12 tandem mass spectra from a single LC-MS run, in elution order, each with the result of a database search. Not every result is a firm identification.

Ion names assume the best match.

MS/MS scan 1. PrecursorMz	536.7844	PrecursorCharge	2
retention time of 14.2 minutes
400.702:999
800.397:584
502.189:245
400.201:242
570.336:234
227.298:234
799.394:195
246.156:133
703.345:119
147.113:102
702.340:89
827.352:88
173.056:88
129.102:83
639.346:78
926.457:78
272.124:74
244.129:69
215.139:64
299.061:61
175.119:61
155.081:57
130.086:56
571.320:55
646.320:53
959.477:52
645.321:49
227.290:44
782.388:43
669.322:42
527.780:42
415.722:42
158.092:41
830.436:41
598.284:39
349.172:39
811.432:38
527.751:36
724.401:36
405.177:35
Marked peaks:
147.113 → y1
349.172 → y3
830.436 → y7
415.722 → y7²⁺
959.477 → y8
724.401 → b6
811.432 → b7
926.457 → b8
129.102 → y1-H2O
130.086 → y1-NH3
244.129 → y2-H2O
215.139 → a2
527.780 → prec-H2O²⁺
Call: LEDRPLSDK 90%
Elemental formula: C45H77N13O17; Theoretical neutral mass: 1071.5560 Da; Share of listed intensity explained: 16%; Species: Homo sapiens

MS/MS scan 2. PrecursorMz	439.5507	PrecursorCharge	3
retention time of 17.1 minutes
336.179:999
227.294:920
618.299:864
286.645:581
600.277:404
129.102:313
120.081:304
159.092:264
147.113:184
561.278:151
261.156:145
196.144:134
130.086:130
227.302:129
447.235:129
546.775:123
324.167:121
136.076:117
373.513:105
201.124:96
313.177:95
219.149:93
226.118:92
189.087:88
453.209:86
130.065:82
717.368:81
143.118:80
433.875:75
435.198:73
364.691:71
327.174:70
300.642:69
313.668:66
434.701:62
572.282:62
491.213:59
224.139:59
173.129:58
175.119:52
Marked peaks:
147.113 → y1
261.156 → y2
447.235 → y3
561.278 → y4
618.299 → y5
717.368 → y6
324.167 → b2
453.209 → b3
600.277 → b4
300.642 → b4²⁺
129.102 → y1-H2O
130.086 → y1-NH3
435.198 → b3-H2O
572.282 → a4
433.875 → prec-NH3³⁺
120.081 → imm. F
159.092 → imm. W
Call: HK[Carboxymethyl]EFVGNWNK 75%; or something else 25%

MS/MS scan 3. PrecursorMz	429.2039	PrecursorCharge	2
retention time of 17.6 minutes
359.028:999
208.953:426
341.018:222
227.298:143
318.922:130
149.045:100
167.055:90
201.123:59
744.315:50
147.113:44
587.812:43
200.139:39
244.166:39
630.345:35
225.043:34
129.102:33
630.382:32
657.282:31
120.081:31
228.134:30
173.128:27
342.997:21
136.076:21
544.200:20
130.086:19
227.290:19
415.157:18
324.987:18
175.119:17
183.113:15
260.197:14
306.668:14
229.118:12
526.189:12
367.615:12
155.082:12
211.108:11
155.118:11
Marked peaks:
415.157 → y4
544.200 → y5
657.282 → y6
744.315 → y7
201.123 → b2
526.189 → y5-H2O
183.113 → b2-H2O
173.128 → a2
Call: LSLEGDHS 90%
Elemental formula: C35H56N10O15; Theoretical neutral mass: 856.3927 Da; Share of listed intensity explained: 8%

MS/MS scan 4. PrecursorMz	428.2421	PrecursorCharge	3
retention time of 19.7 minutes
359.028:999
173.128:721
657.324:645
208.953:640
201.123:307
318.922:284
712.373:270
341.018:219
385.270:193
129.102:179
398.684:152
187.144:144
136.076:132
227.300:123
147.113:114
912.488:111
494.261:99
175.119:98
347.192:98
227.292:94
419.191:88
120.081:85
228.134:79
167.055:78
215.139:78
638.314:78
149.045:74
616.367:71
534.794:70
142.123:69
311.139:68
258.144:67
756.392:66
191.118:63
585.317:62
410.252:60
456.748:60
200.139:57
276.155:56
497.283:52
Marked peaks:
147.113 → y1
497.283 → y4
712.373 → y6
912.488 → y8
456.748 → y8²⁺
534.794 → y10²⁺
585.317 → y11²⁺
215.139 → b2
129.102 → y1-H2O
187.144 → a2
Call: LTGVSISQVNHK 90%
Elemental formula: C55H95N17O18; Theoretical neutral mass: 1281.7041 Da; Share of listed intensity explained: 16%; Species: Homo sapiens

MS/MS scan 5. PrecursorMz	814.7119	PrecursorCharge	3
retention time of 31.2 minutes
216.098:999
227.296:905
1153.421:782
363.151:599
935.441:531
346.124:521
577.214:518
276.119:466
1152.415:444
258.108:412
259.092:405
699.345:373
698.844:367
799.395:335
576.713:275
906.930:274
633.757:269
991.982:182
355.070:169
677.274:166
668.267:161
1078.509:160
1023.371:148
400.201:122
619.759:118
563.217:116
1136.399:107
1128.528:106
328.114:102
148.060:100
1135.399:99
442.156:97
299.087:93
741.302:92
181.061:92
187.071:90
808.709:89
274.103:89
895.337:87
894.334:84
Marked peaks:
799.395 → y9
400.201 → y9²⁺
698.844 → y15²⁺
906.930 → y19²⁺
935.441 → y20²⁺
991.982 → y21²⁺
1128.528 → y24²⁺
187.071 → b2
442.156 → b5-H2O
808.709 → prec-H2O³⁺
699.345 → y15²⁺+i
Call: GETGDLGP[Oxidation]M[Oxidation]GVP[Oxidation]GRDGVPGGPGETGK 40%; or something else 60%

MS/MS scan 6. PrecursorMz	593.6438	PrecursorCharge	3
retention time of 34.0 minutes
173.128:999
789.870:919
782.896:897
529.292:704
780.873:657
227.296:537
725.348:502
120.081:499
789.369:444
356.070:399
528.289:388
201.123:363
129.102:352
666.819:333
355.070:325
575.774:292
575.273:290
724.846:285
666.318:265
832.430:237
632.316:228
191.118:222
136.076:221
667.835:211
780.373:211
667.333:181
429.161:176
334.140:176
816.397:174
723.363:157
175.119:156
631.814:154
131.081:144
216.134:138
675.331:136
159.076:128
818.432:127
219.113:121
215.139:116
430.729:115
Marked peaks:
215.139 → y2
216.134 → b2
782.896 → b15²⁺
832.430 → b16²⁺
725.348 → y14-NH3²⁺
Call: KSPSDVKPLPSPDTDVP 60%; or something else 40%

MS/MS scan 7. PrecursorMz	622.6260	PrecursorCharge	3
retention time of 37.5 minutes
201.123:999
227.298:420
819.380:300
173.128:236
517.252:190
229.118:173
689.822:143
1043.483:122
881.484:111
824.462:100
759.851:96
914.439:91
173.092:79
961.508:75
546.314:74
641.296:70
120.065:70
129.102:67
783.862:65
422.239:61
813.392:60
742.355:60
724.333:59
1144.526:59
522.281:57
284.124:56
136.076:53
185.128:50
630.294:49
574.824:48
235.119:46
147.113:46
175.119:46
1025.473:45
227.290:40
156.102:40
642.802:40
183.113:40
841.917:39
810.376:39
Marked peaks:
120.065 → y1
1144.526 → y9
641.296 → y10²⁺
689.822 → y11²⁺
783.862 → y13²⁺
819.380 → y14²⁺
229.118 → b2
173.092 → y2-H2O
810.376 → y14-H2O²⁺
201.123 → a2
185.128 → internal-IA
235.119 → internal-PH
136.076 → imm. Y
Call: DIASTPHELYRNDYAT 90%
Elemental formula: C81H120N22O29; Theoretical neutral mass: 1864.8592 Da; Share of listed intensity explained: 48%; Species: Homo sapiens

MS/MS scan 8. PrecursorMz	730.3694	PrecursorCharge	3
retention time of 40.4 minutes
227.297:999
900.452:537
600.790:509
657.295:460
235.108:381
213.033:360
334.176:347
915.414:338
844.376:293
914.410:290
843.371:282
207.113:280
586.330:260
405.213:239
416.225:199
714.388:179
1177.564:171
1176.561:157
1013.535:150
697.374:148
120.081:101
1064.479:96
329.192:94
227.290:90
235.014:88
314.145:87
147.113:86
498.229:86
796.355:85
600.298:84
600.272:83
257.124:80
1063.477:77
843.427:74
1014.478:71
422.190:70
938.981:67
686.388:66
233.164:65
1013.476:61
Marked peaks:
329.192 → y3
416.225 → y4
586.330 → y6
714.388 → y7
843.427 → y8
900.452 → y9
1013.535 → y10
697.374 → y14²⁺
257.124 → b3
314.145 → b4
498.229 → b6
796.355 → b10
1063.477 → b13
1176.561 → b14
1064.479 → b13+i
1177.564 → b14+i
Call: GAQGP[Oxidation]AGP[Oxidation]AGPP[Oxidation]GLIGEQGISGPR 65%; or something else 35%

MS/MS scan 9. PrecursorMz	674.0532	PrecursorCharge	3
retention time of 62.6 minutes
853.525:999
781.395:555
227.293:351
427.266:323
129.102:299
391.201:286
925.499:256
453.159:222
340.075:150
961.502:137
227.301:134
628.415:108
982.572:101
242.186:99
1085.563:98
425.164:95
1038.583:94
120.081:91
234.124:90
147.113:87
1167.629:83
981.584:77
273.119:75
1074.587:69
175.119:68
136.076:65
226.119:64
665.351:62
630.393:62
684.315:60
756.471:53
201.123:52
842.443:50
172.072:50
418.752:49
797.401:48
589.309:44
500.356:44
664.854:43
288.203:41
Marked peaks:
175.119 → y1
288.203 → y2
500.356 → y4
628.415 → y5
756.471 → y6
853.525 → y7
427.266 → y7²⁺
982.572 → y8
242.186 → b2
925.499 → b8
1038.583 → b9
1167.629 → b10
418.752 → y7-NH3²⁺
226.119 → internal-PQ
684.315 → internal-PEDITQ
Call: LKPEDITQIQ[Deamidated]PQQLVLR 98%
Elemental formula: C90H154N24O28; Theoretical neutral mass: 2019.1364 Da; Share of listed intensity explained: 43%; Species: Homo sapiens

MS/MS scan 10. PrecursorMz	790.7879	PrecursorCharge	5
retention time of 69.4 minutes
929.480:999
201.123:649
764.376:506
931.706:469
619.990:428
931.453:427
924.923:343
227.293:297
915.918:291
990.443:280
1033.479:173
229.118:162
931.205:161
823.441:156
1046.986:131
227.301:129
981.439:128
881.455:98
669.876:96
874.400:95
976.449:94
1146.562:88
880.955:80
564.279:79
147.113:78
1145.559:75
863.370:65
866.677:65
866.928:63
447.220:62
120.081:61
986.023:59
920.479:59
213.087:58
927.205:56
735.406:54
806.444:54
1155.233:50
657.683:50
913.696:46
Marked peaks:
147.113 → y1
823.441 → y14²⁺
880.955 → y15²⁺
929.480 → y16²⁺
619.990 → y16³⁺
986.023 → y17²⁺
657.683 → y17³⁺
229.118 → b2
874.400 → b15²⁺
924.923 → b16²⁺
990.443 → b17²⁺
1046.986 → b18²⁺
920.479 → y16-H2O²⁺
915.918 → b16-H2O²⁺
981.439 → b17-H2O²⁺
201.123 → a2
213.087 → internal-PD
881.455 → y15²⁺+i
Call: DIASTPHELYRN[Deamidated]DYATMLPDSTEIDQDTINRIIK 75%; or something else 25%

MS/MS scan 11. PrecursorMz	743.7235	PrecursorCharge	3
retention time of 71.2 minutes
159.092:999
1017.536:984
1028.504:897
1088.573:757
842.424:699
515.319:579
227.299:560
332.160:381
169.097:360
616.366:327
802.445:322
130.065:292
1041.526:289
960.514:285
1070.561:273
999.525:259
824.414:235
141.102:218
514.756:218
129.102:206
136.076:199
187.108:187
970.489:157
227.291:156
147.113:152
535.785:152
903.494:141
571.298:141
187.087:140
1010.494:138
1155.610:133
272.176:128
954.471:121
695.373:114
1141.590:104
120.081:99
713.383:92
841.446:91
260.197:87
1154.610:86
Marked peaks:
147.113 → y1
260.197 → y2
515.319 → y5
616.366 → y6
802.445 → y7
903.494 → y8
960.514 → y9
1017.536 → y10
1088.573 → y11
713.383 → b6
842.424 → b7
1028.504 → b8
514.756 → b8²⁺
1141.590 → b9
571.298 → b9²⁺
129.102 → y1-H2O
999.525 → y10-H2O
1070.561 → y11-H2O
535.785 → y11-H2O²⁺
695.373 → b6-H2O
824.414 → b7-H2O
1010.494 → b8-H2O
159.092 → imm. W
Call: EAVK[Carboxymethyl]NLEWIAGGTWTPSALK 70%; or something else 30%

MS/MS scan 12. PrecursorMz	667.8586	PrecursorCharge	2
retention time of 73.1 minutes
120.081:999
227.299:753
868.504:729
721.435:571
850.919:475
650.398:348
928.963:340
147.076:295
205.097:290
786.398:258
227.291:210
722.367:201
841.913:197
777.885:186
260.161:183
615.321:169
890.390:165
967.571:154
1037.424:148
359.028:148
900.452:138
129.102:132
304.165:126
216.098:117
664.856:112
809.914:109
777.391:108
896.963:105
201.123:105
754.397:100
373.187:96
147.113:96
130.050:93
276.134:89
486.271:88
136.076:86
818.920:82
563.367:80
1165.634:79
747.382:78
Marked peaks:
147.076 → y1
260.161 → y2
276.134 → b2
747.382 → b6
130.050 → y1-NH3
120.081 → imm. F
Call: QFVPQFISQLQ 60%; or something else 40%

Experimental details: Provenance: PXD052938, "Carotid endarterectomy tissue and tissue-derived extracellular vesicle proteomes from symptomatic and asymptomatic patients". The specimen is from Homo sapiens. Carotid endarterectomy specimens from symptomatic and asymptomatic patients were dissected into the maximally diseased plaque zone and adjacent marginal zones. Extracellular vesicles were isolated from each region and profiled by label-free proteomics alongside a subset of intact tissues. The aim is to see how the plaque vesicle proteome differs by symptom status and tissue region. Proteins were proteolysed with trypsin. MS instrument: Orbitrap Exploris 480 | fragmentation: HCD.